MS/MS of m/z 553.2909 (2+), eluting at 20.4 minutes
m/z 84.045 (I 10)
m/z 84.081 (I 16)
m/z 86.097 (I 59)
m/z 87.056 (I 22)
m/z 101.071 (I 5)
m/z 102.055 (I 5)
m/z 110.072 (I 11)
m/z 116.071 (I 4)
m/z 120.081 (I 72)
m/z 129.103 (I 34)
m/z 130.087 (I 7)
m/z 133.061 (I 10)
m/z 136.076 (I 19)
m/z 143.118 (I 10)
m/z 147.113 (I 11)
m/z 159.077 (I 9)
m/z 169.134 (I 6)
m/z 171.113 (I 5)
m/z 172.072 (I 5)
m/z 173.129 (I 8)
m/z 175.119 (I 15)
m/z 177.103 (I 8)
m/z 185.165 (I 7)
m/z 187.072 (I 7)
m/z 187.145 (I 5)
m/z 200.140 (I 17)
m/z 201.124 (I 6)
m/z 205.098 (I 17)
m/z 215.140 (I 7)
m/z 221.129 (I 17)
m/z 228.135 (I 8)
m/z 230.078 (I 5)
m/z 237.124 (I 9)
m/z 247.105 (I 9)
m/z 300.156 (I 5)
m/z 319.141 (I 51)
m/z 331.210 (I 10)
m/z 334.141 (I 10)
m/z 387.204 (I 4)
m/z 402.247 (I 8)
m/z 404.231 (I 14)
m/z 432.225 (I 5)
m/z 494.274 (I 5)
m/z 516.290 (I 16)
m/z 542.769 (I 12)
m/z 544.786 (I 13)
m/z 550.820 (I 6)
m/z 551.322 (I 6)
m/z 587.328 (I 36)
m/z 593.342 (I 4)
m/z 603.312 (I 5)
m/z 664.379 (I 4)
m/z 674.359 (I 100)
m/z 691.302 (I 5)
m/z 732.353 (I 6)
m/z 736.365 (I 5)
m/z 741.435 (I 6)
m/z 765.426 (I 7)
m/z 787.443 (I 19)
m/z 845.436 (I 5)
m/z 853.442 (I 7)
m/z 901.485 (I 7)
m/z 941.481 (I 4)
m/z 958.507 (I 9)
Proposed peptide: FGNLSANAGVR 0.99
Mass error: -0.3 ppm
Residues whose order the peaks leave open: G9-V10
Labelled peaks: y1 (175.12) | y3 (331.21) | y4 (402.25) | y5 (516.29) | y6 (587.33) | y7 (674.36) | y8 (787.44) | y9 (901.49) | y10 (958.51) | b2 (205.10) | b3 (319.14) | b4 (432.23) | y10-NH3 (941.48) | a2 (177.10) | a4 (404.23) | int. SA (159.08) | int. GN (172.07) | int. LS-CO (173.13) | int. NL-CO (200.14) | int. LS (201.12) | int. NL (228.14) | imm L/I (86.10) | imm N (87.06) | imm F (120.08)

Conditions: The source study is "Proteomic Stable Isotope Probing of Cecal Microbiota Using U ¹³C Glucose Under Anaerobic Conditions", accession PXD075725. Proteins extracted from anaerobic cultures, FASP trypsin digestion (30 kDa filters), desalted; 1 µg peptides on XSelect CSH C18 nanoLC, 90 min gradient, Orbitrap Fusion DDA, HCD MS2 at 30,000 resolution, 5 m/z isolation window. The sample: organism: mouse cecal microbiota; treatment: 100% U-13C glucose labelling; medium: deoxygenated M9 medium with 0.3 g/L sodium thioglycolate; setting: anaerobic incubation. The proteins were cleaved with trypsin. Run on Orbitrap Fusion Lumos, fragmented with HCD.